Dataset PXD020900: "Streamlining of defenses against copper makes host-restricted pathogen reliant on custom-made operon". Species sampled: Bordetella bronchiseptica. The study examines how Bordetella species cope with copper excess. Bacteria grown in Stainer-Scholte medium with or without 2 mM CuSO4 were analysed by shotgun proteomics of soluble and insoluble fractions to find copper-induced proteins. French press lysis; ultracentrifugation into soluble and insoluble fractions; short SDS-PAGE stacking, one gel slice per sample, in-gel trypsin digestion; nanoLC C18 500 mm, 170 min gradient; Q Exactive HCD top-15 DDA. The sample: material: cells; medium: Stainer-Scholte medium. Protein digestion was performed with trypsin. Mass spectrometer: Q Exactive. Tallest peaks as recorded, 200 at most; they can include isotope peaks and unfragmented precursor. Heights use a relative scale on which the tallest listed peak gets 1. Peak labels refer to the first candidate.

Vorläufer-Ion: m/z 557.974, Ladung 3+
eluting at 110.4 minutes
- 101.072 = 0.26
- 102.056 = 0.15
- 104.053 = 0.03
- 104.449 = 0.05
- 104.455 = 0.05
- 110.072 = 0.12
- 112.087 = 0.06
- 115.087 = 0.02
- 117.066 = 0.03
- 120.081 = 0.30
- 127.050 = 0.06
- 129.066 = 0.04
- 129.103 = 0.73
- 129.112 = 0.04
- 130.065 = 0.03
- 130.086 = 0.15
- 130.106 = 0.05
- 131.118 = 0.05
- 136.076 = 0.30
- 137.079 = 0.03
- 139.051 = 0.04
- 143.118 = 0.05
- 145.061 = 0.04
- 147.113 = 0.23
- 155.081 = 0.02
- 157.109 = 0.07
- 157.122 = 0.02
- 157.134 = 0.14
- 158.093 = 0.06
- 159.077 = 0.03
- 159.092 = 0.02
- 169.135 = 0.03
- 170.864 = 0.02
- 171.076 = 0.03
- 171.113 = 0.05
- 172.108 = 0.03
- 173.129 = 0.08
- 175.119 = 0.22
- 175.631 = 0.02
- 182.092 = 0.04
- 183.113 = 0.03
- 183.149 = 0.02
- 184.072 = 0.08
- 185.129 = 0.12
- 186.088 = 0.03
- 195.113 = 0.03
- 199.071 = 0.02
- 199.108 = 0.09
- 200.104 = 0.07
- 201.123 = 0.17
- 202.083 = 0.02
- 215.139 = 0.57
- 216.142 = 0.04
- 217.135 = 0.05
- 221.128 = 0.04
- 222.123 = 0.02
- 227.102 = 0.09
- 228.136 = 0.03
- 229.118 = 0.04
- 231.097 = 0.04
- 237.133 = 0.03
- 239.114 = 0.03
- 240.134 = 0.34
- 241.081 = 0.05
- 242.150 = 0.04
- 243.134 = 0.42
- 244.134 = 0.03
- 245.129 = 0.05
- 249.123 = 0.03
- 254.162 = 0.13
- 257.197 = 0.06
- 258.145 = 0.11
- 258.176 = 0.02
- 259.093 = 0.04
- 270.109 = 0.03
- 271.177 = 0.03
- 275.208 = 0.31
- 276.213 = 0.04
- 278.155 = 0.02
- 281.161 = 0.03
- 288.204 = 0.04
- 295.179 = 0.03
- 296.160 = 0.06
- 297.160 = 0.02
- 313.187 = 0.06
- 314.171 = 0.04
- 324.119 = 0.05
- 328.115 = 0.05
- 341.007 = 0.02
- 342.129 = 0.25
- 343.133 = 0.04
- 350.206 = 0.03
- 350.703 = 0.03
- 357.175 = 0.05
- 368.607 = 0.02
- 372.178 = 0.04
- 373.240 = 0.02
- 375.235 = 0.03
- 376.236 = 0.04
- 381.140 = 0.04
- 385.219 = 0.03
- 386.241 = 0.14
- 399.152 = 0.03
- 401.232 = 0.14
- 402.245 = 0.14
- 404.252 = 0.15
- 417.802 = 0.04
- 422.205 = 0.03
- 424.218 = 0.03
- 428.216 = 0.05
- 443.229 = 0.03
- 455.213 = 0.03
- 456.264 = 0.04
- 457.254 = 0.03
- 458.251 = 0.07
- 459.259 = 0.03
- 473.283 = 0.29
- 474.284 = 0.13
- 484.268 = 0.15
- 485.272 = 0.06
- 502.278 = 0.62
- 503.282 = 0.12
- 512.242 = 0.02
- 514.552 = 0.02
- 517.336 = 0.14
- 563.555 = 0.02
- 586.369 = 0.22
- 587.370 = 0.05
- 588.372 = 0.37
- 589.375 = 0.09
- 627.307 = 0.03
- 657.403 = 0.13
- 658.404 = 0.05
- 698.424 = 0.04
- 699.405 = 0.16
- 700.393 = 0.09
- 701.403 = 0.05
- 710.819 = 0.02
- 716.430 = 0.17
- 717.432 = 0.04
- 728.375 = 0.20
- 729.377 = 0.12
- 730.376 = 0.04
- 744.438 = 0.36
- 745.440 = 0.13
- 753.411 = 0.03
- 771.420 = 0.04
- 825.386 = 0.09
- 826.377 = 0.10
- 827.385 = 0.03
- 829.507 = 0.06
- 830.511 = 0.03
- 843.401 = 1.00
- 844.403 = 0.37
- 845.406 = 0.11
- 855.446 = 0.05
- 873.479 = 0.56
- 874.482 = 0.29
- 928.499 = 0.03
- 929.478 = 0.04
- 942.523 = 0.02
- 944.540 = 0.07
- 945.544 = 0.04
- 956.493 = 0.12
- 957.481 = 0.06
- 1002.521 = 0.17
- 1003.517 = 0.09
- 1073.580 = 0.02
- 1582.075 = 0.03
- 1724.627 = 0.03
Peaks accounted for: y1 at 147.113, y2 at 275.208, y3 at 404.252, y4 at 517.336, y5 at 588.372, y6 at 716.430, y7 at 829.507, y8 at 944.540, y9 at 1073.580, b2 at 254.162, b3 at 401.232, b4 at 502.278, b6 at 728.375, b7 at 843.401, b7^2 at 422.205, b8 at 956.493, y1-18 at 129.103, y1-17 at 130.086, y2-18 at 257.197, y3-18 at 386.241, y6-18 at 698.424, y6-17 at 699.405, y6-17^2 at 350.206, b2-17 at 237.133, b4-18 at 484.268, b7-18 at 825.386, b7-17 at 826.377, a1 at 129.112, a3 at 373.240, a4 at 474.284, int AIE-18 at 296.160, int LQA at 313.187, int AIE at 314.171, int PED-18 at 324.119, int PED at 342.129, int DLQ at 357.175, int DLQA at 428.216, int PFTP at 443.229, int PEDL at 455.213, imm Q at 101.072, imm E at 102.056, imm R-17 at 112.087, imm F at 120.081, y2+i at 276.213, int PED+i at 343.133, b4-18+i at 485.272, b4+i at 503.282, y5+i at 589.375, y6+i at 717.432, b6+i at 729.377, b6+2i at 730.376, b7-17+i at 827.385, y7+i at 830.511, b7+i at 844.403, b7+2i at 845.406, y8+i at 945.544
Candidate peptides:
  RPFTPEDLQAIEKK [99%]
Mods: none | Intensity explained: 49% | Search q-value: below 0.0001 | Organism: Bordetella bronchiseptica | Order not shown by the fragments: R1-P2
Likely interfering peptide: IEESAIANLR [z=2] - y1 at 175.119, b2 at 243.134, y2 at 288.204, b3 at 372.178, y3 at 402.245, y4 at 473.283, y5 at 586.369, y6 at 657.403, y7 at 744.438, y8 at 873.479, y9 at 1002.521